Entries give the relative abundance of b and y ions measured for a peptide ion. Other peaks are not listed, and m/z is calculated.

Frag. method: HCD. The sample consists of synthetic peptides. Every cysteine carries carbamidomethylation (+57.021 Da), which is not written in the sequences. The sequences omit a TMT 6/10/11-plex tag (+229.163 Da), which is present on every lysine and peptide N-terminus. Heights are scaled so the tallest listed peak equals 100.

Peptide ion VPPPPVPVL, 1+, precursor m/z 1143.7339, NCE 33
231.17	1	y2
328.22	8	y3
329.24	12	b1
426.29	6	b2
427.29	4	y4
523.34	1	b3
524.34	2	y5
621.40	27	y6
718.45	10	y7
815.50	31	y8
816.52	100	b6

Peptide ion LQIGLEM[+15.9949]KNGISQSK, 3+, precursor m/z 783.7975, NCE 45
343.25	79	b1
376.28	36	y1
463.31	27	y2
471.31	100	b2
584.40	23	b3
591.37	14	y3
641.42	38	b4
660.41	6	y8++
678.40	38	y4
751.44	1	b9++
754.50	23	b5
791.48	7	y5
848.50	16	y6
883.55	23	b6
962.55	13	y7

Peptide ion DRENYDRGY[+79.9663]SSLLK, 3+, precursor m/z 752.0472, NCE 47
251.15	5	b2++
315.67	5	b3++
345.20	54	b1
372.70	4	b4++
376.28	100	y1
489.36	52	y2
501.30	15	b2
511.74	20	b6++
602.44	10	y3
616.83	5	y8++
630.34	9	b3
689.48	12	y4
744.38	8	b4
776.51	10	y5
907.45	7	b5
1022.47	22	b6
1076.56	8	y7

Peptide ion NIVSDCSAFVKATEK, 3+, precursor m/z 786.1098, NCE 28
344.21	50	b1
376.28	41	y1
457.30	56	b2
505.32	15	y2
517.83	29	y5++
556.37	51	b3
567.37	24	y6++
606.37	31	y3
640.90	23	y7++
643.40	10	b4
676.42	13	y8++
677.40	48	y4
719.94	12	y9++
758.42	55	b5
799.95	100	y10++
840.46	56	b11++
857.47	16	y11++
875.98	20	b12++
900.98	46	y12++
918.46	4	b6
926.51	7	b13++
950.52	49	y13++
991.03	21	b14++
1005.49	5	b7
1007.06	17	y14++
1034.66	16	y5
1076.52	13	b8
1133.73	6	y6
1223.59	7	b9
1322.66	4	b10

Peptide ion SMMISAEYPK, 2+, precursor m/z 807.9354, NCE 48
317.20	88	b1
376.28	28	y1
448.24	100	b2
473.33	63	y2
579.28	74	b3
636.39	5	y3
692.37	29	b4
779.40	30	b5
850.44	11	b6
979.48	11	b7

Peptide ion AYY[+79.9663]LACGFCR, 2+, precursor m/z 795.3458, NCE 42
175.12	79	y1
301.21	100	b1
335.15	16	y2
464.27	60	b2
482.22	5	y3
539.24	19	y4
699.27	14	y5
707.30	49	b3
770.31	14	y6
820.38	35	b4
883.39	10	y7
891.42	15	b5

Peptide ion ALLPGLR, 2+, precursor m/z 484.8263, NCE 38
175.12	95	y1
288.20	3	y2
301.21	37	b1
414.29	79	b2
442.28	34	y4
527.38	100	b3
555.36	11	y5
668.45	16	y6
681.45	45	b5
794.53	8	b6

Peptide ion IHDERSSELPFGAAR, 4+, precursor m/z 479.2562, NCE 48
175.12	71	y1
240.66	10	b2++
246.16	11	y2
294.17	2	b5+++
298.17	12	b3++
309.67	3	y6++
317.19	8	y3
343.25	43	b1
362.70	6	b4++
374.21	100	y4
395.20	2	b8+++
440.75	10	b5++
480.31	16	b2
484.26	3	b6++
521.28	79	y5
527.78	13	b7++
592.30	44	b8++
595.34	66	b3
618.34	27	y6
648.84	3	b9++
724.38	8	b4